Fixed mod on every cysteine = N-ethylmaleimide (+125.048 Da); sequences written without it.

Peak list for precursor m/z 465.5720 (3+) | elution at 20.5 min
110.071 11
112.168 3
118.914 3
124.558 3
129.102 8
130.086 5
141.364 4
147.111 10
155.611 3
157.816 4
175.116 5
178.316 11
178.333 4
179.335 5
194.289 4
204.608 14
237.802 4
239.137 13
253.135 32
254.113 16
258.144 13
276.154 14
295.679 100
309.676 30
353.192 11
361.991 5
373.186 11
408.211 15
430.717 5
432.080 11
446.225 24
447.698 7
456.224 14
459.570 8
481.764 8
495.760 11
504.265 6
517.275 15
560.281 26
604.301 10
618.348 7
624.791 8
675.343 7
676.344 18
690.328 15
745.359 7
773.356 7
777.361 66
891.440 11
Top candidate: HRNPLSGEVEEK
Conf.: 0.99
Modifications: none
Theoretical neutral mass: 1393.6950 Da
Explained intensity: 54%
Backbone bonds with an ion: 8 of 11
Neutral mass: 1393.694 Da
Order not fixed by the main ion series: H1-N3, G7-E8
Fragment ions: 110.071 [imm H], 129.102 [y1-18], 130.086 [y1-17], 147.111 [y1], 204.608 [b3^2+], 253.135 [b4^2+], 258.144 [y2-18], 276.154 [y2], 309.676 [b5^2+], 353.192 [b6^2+], 373.186 [b7-17^2+], 408.211 [b3], 446.225 [b8^2+], 459.570 [prec-18^3+], 495.760 [b9^2+], 504.265 [y4], 560.281 [b10^2+], 618.348 [b5], 690.328 [y6], 777.361 [y7], 891.440 [b8]

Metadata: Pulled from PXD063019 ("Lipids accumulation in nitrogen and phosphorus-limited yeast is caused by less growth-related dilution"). Species in the dataset: Yarrowia lipolytica and Rhodotorula toruloides. Recorded for this sample: strain: IFO0880; material: cells; method: label-free data-dependent acquisition, Orbitrap Fusion Lumos. The protein sample was treated with trypsin for digestion. Fragmentation by HCD.